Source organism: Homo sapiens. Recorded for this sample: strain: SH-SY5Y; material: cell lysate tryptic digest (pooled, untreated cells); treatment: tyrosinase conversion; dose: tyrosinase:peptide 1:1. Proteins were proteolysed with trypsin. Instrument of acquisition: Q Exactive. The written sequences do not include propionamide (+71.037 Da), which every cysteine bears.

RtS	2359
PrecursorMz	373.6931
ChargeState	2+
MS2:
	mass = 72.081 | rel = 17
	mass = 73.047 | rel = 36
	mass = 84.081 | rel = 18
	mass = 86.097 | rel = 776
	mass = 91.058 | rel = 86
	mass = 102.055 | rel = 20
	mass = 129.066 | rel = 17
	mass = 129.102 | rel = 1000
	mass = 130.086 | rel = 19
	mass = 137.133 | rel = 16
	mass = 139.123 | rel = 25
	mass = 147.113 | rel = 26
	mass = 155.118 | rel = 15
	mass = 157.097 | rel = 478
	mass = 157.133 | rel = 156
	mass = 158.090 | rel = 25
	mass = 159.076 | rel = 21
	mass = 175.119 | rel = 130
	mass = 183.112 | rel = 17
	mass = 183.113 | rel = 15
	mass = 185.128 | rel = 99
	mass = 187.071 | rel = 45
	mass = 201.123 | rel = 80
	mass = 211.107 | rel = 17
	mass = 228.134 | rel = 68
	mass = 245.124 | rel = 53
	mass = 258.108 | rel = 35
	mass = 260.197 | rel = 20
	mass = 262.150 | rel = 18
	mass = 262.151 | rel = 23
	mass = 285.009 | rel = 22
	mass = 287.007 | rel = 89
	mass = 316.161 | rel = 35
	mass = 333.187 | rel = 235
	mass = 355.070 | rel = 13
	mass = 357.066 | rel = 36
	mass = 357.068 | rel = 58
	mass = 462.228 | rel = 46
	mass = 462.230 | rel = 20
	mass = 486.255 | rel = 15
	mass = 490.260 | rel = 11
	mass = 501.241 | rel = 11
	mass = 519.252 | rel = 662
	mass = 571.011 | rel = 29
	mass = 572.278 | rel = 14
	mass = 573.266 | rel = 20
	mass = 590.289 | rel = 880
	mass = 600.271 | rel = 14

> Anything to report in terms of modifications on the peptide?
Yes, report carbamylation on the N-terminus.

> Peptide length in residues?
Its length is 7 residues.

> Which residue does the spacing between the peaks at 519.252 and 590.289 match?
The distance between the peaks is 71.037, which fits the residue mass of alanine (A), 71.037.

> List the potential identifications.
(+43.01)-IAGEASR
Match confidence: very likely, 85%
Next best: none in contention

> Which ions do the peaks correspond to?
* 86.097 = Imm-L/I
* 102.055 = Imm-E
* 129.066 = int. AG
* 129.102 = a1+
* 157.097 = b1+
* 158.090 = y1-NH3+
* 159.076 = int. AS
* 175.119 = y1+
* 187.071 = int. GE
* 228.134 = b2+
* 245.124 = y2-NH3+
* 258.108 = int. AGE
* 262.151 = y2+
* 316.161 = y3-NH3+
* 333.187 = y3+
* 462.230 = y4+
* 501.241 = y5-H2O+
* 519.252 = y5+
* 573.266 = y6-NH3+
* 590.289 = y6+

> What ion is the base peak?
What appears at m/z 129.102 is a1+, namely the first residue (I), charge 1+, minus CO.

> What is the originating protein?
Histone H2B type 1-D (H2BC5, P58876), residues 74 to 80; number of other genes with the same peptide: 13.

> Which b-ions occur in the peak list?
b1 and b2.

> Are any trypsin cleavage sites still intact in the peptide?
None present.